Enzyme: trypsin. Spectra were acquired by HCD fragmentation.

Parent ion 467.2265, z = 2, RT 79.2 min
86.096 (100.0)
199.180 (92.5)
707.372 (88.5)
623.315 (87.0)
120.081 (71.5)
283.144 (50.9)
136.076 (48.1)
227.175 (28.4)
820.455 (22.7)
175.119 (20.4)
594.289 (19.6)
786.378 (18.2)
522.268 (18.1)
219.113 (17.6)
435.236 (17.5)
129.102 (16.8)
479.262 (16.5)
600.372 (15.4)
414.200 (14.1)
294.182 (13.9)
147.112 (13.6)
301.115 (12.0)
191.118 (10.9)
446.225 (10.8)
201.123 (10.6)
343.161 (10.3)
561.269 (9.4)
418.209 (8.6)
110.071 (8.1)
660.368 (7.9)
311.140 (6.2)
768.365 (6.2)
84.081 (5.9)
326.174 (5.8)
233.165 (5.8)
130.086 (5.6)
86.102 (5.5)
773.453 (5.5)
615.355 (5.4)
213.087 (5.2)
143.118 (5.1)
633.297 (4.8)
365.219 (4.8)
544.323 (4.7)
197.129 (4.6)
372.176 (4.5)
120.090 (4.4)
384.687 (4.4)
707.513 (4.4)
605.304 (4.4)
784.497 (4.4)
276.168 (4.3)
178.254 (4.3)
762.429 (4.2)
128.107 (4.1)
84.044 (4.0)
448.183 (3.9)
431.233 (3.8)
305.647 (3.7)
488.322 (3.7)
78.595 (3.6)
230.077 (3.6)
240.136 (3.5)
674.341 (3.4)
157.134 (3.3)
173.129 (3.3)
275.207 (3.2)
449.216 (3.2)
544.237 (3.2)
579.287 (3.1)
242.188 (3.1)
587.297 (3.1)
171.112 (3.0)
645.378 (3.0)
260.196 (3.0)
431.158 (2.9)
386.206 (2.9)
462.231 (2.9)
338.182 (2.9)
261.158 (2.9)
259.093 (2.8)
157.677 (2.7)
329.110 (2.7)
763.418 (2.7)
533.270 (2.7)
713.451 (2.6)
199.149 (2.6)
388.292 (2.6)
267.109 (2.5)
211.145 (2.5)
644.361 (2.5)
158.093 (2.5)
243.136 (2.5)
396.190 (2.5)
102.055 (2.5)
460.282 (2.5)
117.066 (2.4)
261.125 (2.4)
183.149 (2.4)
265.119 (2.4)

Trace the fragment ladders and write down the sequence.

With a charge of 2+, the precursor at m/z 467.2265 amounts to 932.438 Da as a neutral molecule.

Series: y; read from: C-terminus; start: water plus a proton (19.018):
y1 175.119: +156.101 = R
y2 338.182: +163.063 = Y
y3 435.236: +97.054 = P
y4 522.268: +87.032 = S
y5 623.315: +101.047 = T
y6 786.378: +163.063 = Y
MH+ - last y ion: 147.07 = F

The matching sequence is FYTSPYR, which has a calculated mass of 932.439 Da.

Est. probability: 99%
Assignments: y(5) at 623.315; immonium F at 120.081; a(2) at 283.144; immonium Y at 136.076; y(1) at 175.119; y(6) at 786.378; y(4) at 522.268; y(3) at 435.236; y(3)-NH3 at 418.209; b(2) at 311.140; y(6)-H2O at 768.365; y(6)-H2O^2 at 384.687; y(5)-H2O at 605.304; y(2) at 338.182; y(1)-NH3 at 158.093